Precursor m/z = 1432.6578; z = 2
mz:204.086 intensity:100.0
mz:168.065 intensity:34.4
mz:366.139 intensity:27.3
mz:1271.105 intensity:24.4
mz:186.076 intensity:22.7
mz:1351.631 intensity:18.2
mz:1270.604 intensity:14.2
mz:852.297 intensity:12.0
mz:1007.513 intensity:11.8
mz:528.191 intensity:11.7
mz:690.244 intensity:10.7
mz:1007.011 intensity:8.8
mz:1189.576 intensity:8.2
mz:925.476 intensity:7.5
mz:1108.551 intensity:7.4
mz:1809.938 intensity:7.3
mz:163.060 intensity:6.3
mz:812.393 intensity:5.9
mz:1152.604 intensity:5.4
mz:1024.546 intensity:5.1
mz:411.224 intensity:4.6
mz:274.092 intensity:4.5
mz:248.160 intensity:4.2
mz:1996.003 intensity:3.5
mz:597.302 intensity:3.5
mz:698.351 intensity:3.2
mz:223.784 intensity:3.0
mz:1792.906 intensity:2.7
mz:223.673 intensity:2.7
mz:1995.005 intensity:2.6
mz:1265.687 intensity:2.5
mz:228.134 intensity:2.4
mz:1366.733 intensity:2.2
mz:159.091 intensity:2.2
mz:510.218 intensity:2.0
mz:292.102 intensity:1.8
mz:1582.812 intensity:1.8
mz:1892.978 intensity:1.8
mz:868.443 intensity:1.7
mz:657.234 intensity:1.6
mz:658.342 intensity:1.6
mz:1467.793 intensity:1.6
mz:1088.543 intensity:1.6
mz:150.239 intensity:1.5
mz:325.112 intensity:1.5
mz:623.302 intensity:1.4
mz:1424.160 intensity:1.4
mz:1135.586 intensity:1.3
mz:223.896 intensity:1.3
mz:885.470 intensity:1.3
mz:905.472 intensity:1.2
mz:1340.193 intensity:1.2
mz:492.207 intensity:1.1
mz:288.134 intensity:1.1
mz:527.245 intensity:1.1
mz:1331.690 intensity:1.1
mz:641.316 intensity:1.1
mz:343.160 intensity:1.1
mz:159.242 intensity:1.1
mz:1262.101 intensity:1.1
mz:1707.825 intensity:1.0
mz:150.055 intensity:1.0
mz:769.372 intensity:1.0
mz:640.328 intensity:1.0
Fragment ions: 159.091 immonium W; 168.065 HexNAc-2H2O oxonium; 186.076 HexNAc-H2O oxonium; 204.086 HexNAc oxonium; 228.134 b2; 248.160 y2; 288.134 int TW; 343.160 b3; 366.139 HexHexNAc oxonium; 411.224 y3; 527.245 b5-18; 528.191 Hex2HexNAc oxonium; 597.302 y4; 640.328 b6-18; 641.316 b6-17; 658.342 b6; 698.351 y5; 769.372 b7-17; 812.393 y6; 868.443 b8-17; 885.470 b8; 905.472 Y0^2; 925.476 y7; 1007.011 Y1^2; 1007.513 y8-17; 1024.546 y8; 1108.551 Y2^2; 1135.586 y9-17; 1152.604 y9; 1189.576 Y3^2; 1265.687 y10; 1270.604 Y4^2; 1271.105 Y4^2+i; 1351.631 Y5^2; 1366.733 y11; 1467.793 y12; 1582.812 y13; 1809.938 Y0
Candidate peptides:
#1 LNDTTLQVLNTWYTK with an N-glycan of about 1054 Da, composition not settled (prob. 0.90)
Precursor neutral mass: 2863.301 Da

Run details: Proteolytic enzyme: trypsin. Spectra were acquired by HCD fragmentation.